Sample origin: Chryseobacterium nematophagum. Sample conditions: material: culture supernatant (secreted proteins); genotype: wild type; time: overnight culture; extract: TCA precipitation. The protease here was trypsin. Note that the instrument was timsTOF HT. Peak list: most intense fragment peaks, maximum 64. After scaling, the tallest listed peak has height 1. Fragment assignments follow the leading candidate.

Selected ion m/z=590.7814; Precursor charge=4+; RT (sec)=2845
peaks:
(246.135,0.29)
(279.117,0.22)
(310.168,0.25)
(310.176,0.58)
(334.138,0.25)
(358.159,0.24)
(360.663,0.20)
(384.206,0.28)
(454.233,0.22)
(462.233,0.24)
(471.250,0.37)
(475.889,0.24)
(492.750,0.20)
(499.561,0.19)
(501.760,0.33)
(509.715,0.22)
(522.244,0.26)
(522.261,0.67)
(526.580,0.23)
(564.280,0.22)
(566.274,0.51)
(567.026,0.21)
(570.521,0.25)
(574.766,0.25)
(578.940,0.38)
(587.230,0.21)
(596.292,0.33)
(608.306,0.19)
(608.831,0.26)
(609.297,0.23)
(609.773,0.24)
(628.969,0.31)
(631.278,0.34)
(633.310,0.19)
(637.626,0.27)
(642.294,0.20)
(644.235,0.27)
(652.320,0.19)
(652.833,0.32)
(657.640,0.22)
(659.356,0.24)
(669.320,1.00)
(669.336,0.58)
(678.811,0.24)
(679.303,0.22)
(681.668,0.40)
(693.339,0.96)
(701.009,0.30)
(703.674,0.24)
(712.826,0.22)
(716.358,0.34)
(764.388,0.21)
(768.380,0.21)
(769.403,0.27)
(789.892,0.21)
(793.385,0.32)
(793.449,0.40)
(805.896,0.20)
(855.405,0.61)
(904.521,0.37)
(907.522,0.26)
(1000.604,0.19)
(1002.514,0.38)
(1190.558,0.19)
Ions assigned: 310.176 [y2], 522.261 [y4], 669.320 [y5], 768.380 [y6], 1002.514 [y8], 501.760 [y8++], 566.274 [y9++], 492.750 [y8-H2O++]
Top hit: NM[+15.9949]GFEGVHLDIEPHVFPDYK
Estimated probability: 90%
Elemental formula: C108H154N26O32S
Precursor error: +0.9 ppm
Explained intensity: 20%
Bond coverage: 6 of 19
Measured neutral mass: 2359.096 Da